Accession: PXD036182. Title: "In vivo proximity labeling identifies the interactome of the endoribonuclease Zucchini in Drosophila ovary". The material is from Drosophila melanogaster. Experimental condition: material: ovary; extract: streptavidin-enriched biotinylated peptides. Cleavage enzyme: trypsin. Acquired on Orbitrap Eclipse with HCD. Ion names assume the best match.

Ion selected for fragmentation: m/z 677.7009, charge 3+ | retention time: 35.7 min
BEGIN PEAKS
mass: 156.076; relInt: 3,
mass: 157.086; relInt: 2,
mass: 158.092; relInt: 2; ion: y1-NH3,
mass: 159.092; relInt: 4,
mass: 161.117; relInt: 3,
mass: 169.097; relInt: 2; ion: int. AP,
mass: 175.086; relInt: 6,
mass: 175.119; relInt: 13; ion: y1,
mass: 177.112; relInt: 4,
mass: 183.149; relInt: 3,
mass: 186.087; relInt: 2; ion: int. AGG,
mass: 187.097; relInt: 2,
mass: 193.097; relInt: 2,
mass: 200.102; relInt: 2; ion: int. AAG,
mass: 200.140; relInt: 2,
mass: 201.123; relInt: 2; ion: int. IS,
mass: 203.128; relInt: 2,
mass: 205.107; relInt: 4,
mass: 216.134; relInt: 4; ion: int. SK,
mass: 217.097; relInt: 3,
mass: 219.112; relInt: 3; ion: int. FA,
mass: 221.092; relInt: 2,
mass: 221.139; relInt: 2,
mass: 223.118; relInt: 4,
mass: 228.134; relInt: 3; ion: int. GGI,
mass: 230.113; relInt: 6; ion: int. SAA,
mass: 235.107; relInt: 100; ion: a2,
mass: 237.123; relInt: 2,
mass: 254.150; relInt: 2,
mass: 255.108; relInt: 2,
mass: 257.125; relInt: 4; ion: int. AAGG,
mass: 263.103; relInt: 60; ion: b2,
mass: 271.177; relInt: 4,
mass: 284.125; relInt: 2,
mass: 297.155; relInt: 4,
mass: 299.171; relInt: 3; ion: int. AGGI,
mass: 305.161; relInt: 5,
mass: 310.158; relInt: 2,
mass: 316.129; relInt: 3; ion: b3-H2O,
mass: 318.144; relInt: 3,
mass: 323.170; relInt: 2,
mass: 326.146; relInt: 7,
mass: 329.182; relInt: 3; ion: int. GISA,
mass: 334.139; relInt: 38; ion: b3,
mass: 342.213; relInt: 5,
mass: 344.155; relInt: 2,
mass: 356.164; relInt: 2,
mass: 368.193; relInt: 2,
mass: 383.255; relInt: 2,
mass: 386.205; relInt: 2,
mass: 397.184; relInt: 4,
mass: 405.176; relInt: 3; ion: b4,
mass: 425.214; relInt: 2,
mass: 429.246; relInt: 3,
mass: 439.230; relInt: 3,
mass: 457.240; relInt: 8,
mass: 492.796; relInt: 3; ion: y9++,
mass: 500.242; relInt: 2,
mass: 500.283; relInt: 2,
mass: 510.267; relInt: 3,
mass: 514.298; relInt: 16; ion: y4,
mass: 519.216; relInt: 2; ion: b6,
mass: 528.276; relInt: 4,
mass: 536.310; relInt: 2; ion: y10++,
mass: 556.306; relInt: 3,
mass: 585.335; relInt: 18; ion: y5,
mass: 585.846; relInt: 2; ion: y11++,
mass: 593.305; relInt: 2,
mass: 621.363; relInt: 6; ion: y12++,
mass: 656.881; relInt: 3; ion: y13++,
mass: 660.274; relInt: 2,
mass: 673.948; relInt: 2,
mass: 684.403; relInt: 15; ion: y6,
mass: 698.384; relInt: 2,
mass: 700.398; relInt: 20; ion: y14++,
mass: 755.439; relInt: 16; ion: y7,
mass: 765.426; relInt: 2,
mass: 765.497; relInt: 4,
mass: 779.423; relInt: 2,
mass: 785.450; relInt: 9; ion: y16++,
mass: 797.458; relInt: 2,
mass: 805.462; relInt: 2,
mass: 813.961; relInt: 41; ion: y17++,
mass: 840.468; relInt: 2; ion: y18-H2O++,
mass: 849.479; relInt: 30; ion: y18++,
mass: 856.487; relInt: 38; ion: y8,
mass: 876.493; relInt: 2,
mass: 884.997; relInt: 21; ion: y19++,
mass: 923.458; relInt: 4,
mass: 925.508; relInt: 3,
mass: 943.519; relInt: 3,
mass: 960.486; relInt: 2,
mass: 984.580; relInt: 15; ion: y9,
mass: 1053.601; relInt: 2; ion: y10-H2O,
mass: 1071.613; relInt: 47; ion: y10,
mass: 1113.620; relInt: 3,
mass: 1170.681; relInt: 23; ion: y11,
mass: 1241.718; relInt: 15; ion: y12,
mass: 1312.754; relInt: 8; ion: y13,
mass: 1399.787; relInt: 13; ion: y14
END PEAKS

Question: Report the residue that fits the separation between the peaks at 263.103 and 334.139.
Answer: Peak-to-peak difference 71.036; matches alanine (A), residue mass 71.037.

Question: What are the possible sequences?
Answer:
#1 DFAAGGISAAVSKTAVAPIER (0.99)

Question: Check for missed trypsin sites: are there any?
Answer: 1 in total, after K13.